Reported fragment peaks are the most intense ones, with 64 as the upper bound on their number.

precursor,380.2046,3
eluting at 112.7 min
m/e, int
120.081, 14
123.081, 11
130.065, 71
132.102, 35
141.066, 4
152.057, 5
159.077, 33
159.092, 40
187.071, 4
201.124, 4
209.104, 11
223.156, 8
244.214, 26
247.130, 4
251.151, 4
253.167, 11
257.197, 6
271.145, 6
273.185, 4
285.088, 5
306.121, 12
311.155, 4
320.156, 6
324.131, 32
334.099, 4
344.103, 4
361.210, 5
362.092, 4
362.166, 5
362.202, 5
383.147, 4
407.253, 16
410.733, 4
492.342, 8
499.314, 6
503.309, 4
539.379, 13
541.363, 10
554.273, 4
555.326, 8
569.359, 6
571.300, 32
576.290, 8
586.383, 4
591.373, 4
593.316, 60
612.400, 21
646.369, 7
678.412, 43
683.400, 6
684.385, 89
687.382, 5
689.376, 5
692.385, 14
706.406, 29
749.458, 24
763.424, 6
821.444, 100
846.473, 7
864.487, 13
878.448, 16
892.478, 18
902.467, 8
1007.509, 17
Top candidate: DAHIRLWDL
Assignment confidence: 99%
Chemical formula: C52H79N15O14
Monoisotopic mass: 1137.5931 Da
Error: -1.0 ppm
Bonds covered: 6 of 8
Source protein: Superkiller complex protein 8 (SKIC8, Q9GZS3)
Protein's organism: Homo sapiens
Neutral mass: 1137.592 Da
Order not shown by the fragments: D1-A2, I4-R5
Ion assignments:
y5-H2O: 684.385
b5: 593.316
W immonium: 159.092
y1: 132.102
a2: 159.077
internal RLWD: 571.300
b3: 324.131
b6: 706.406
b7: 892.478
b8: 1007.509
internal HIR: 407.253
a7: 864.487
b3-H2O: 306.121
b5-NH3: 576.290
internal IRLW: 569.359
b6-NH3: 689.376
b2: 187.071
y2: 247.130

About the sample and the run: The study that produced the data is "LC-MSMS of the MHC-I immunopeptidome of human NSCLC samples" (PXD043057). Species: Homo sapiens. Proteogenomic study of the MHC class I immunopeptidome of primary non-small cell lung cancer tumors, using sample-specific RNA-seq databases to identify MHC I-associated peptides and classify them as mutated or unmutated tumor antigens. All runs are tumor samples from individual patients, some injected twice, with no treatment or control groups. The sample: material: lung tumor tissue; clinical group: non-small cell lung carcinoma; extract: MHC class I immunoprecipitation (W6/32), eluted peptides. Note that the peptides were measured with no protease digestion. MS instrument: orbitrap.